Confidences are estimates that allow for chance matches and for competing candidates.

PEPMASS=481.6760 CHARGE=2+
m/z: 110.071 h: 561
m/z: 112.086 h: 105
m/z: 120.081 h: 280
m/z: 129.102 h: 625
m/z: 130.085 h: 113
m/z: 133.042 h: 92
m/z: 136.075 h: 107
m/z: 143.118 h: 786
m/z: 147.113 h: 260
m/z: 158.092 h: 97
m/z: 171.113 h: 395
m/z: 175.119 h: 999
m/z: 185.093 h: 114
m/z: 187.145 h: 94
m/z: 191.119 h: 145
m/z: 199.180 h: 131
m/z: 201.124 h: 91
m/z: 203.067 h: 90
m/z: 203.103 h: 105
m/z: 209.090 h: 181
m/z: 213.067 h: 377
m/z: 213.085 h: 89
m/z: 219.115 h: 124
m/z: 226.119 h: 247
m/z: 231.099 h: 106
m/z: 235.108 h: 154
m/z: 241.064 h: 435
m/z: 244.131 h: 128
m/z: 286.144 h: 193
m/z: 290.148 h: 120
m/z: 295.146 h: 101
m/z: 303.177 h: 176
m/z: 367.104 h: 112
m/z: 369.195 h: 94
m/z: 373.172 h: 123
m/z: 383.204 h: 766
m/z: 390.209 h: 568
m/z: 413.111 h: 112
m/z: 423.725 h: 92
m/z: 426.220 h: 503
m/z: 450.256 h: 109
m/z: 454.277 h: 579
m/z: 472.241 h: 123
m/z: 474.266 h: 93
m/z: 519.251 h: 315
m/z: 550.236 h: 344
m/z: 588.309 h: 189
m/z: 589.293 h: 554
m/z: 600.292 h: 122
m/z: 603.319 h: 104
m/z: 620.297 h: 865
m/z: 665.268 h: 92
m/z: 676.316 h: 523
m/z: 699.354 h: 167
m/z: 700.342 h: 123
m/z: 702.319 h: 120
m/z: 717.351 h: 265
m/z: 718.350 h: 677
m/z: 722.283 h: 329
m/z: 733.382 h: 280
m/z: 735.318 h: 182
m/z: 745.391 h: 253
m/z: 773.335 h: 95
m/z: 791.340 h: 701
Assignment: C[+39.9949]PGDC[+57.0215]SQR
Assignment confidence: leaning, 75%
Fragment assignments: 175.119 [y1], 390.209 [y3], 241.064 [b2], 213.067 [a2], 550.236 [y4], 722.283 [y6], 303.177 [y2], 413.111 [b4], 112.086 [immonium R-17], 158.092 [y1-17], 133.042 [immonium C(cam)], 665.268 [y5]

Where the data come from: Sampled organism(s): Bos taurus. Recorded for this sample: strain: Holstein; material: rumen epithelium. The proteins had been digested by trypsin. Spectra were recorded on Q Exactive HF using HCD fragmentation.